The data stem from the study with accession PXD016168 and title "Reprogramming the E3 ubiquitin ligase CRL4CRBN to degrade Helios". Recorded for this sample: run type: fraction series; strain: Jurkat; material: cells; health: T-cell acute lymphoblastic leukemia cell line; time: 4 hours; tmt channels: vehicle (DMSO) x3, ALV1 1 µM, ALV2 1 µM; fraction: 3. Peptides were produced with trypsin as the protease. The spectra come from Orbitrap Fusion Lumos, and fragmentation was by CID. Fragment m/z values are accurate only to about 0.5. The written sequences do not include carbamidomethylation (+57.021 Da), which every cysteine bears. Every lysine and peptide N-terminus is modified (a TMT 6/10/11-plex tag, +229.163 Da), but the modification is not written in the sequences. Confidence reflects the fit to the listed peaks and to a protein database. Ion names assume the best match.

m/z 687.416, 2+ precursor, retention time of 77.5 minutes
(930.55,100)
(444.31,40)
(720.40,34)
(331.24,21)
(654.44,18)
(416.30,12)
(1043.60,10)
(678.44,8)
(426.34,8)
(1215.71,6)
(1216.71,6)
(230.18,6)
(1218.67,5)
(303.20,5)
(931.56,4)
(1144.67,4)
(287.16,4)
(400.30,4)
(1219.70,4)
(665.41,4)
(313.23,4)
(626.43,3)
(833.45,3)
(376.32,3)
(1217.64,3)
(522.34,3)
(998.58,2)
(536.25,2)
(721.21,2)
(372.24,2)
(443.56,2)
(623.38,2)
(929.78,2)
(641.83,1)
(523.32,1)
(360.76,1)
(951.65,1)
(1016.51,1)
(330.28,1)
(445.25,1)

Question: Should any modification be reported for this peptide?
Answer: None.

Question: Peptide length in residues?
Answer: Residues: 8.

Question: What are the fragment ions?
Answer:
- 376.32: y1 +K
- 536.25: y2 +C
- 623.38: y3 +S
- 720.40: y4 +P
- 833.45: y5 +L
- 930.55: y6 +P
- 1043.60: y7 +I
- 522.34: y7++
- 331.24: b1 +T
- 444.31: b2 +I
- 654.44: b4 +PL
- 998.58: b7 +PSC
- 426.34: b2-H2O
- 303.20: a1
- 416.30: a2
- 626.43: a4
- 678.44: prec-H2O++
- 445.25: b2 M+1
- 721.21: y4 M+1
- 931.56: y6 M+1

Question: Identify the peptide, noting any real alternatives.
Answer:
1. TIPLPSCK | 99%

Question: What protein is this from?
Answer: FYVE, RhoGEF and PH domain-containing protein 3 (FGD3, Q5JSP0), residues 649 to 656.